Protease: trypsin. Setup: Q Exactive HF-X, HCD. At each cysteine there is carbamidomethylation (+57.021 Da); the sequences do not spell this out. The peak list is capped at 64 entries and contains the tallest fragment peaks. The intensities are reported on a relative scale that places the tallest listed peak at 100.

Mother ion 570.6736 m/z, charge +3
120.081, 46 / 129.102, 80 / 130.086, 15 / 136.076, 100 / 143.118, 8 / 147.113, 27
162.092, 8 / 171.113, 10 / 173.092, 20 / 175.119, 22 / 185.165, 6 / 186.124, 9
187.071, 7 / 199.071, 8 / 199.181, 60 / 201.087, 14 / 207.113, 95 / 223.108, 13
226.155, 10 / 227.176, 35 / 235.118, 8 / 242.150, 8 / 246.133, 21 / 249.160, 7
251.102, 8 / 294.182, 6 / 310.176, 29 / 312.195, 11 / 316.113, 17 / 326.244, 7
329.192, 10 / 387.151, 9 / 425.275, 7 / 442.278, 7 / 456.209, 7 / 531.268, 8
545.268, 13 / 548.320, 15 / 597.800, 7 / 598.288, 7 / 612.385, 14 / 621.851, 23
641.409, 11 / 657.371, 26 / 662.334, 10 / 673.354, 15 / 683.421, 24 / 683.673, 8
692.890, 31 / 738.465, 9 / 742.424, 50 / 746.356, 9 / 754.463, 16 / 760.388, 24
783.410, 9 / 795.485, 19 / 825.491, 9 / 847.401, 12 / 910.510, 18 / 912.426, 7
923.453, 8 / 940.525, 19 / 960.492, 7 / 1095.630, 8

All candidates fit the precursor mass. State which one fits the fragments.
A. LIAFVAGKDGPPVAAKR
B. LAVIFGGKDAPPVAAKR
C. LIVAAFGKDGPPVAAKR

Candidate C. Number of matched b and y ions: 9 for A, 4 for B and 13 for C.

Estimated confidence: 99%
Identified fragments: imm F at 120.081, y1 at 175.119, a2 at 199.181, b2 at 227.176, int VAA at 242.150, int PPV at 294.182, b3 at 326.244, y11++ at 548.320, y12++ at 621.851, y6 at 641.409, y13++ at 657.371, y14++ at 692.890, y7 at 738.465, y15++ at 742.424, y8 at 795.485, y9 at 910.510, y11 at 1095.630